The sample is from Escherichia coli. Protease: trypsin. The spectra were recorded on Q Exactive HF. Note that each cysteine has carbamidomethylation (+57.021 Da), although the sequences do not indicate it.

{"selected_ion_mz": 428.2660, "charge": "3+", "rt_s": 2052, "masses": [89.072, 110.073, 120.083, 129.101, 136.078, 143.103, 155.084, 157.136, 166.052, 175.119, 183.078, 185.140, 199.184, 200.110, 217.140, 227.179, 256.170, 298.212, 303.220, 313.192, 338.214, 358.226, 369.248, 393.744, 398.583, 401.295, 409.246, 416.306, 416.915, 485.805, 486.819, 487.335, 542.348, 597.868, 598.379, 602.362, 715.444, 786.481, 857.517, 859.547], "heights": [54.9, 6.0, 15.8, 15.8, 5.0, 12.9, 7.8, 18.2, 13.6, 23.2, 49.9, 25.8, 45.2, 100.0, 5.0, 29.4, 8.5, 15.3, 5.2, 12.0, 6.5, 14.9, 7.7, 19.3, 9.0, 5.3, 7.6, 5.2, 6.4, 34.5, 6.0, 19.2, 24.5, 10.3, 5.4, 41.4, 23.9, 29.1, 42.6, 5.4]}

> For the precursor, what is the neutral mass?
1281.776 Da, found by subtracting 1.00728 from the m/z and multiplying the difference by 3.

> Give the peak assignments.
175.119 y1+
487.335 y4+
602.362 y5+
715.444 y6+
358.226 y6++
786.481 y7+
393.744 y7++
857.517 y8+
485.805 y9++
542.348 y10++
597.868 y11-NH3++
183.078 b2-NH3+
409.246 b4-NH3+
298.212 LLA internal
369.248 LLAA internal

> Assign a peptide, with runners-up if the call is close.
1. AQLLAAIDALKR, confident, 99%

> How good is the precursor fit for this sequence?
The error is -0.5 ppm relative to the theoretical m/z of 428.2662.

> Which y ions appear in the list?
y1, y4, y5, y6, y7, y8, y9 and y10.